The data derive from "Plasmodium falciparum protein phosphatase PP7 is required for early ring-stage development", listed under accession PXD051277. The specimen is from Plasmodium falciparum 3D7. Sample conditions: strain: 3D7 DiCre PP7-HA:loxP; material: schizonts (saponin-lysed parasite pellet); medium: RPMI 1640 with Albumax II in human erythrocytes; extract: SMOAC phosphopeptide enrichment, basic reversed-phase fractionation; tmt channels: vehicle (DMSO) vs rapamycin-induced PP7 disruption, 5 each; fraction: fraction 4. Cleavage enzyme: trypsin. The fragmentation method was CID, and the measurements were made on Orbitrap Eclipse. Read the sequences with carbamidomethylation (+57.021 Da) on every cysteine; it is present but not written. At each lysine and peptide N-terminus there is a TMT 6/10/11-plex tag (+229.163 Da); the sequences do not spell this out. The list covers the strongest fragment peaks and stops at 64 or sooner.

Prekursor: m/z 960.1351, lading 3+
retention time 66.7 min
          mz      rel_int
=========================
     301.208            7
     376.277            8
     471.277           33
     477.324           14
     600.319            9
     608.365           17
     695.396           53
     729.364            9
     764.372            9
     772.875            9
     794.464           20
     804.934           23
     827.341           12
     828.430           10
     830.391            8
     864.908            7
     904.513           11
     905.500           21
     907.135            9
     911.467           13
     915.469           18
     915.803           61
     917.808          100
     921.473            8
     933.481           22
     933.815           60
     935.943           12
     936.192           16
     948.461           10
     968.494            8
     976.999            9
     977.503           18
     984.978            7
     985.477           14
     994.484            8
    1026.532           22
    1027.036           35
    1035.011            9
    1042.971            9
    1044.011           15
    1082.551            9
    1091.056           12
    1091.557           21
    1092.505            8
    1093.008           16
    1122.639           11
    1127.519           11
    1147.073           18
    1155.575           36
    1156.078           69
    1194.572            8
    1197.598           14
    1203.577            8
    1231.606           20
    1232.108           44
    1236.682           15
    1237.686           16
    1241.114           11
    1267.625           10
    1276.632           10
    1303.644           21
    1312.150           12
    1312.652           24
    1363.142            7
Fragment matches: 376.277 (y1 +K) | 477.324 (y2 +T) | 608.365 (y3 +M) | 695.396 (y4 +S) | 794.464 (y5 +V) | 1122.639 (y8 +SIQ) | 1236.682 (y9 +N) | 804.934 (y12++ +RSE) | 933.481 (y14++ +QE) | 976.999 (y15++ +S) | 1026.532 (y16++ +V) | 1091.056 (y17++ +E) | 1155.575 (y18++ +E) | 301.208 (b1 +A) | 827.341 (b5) | 1042.971 (b16++) | 1092.505 (b17++ +V) | 904.513 (y6-H2O) | 905.500 (y6-NH3) | 968.494 (y15-NH3++) | 1082.551 (y17-NH3++) | 1147.073 (y18-NH3++) | 1197.598 (y19-NH3++) | 471.277 (b3-H3PO4) | 600.319 (b4-H3PO4) | 729.364 (b5-H3PO4) | 828.430 (b6-H3PO4) | 915.469 (b7-H3PO4) | 772.875 (b12-H3PO4++) | 977.503 (y15++ isotope) | 1027.036 (y16++ isotope) | 1091.557 (y17++ isotope) | 1093.008 (b17++ isotope) | 1156.078 (y18++ isotope) | 1237.686 (y9 isotope)
Sequences that fit:
- AS[+79.9663]TEEVSQERSENSIQVSMTK	possible, 60%
- AST[+79.9663]EEVSQERSENSIQVSMTK	possible, 40%
Same sequence; the site is what is uncertain.
Protein: Endonuclease ALBA3 (ALBA3, Q8IJX8)
Residues: 2-22
Species: Plasmodium falciparum
Observed mass: 2877.383 Da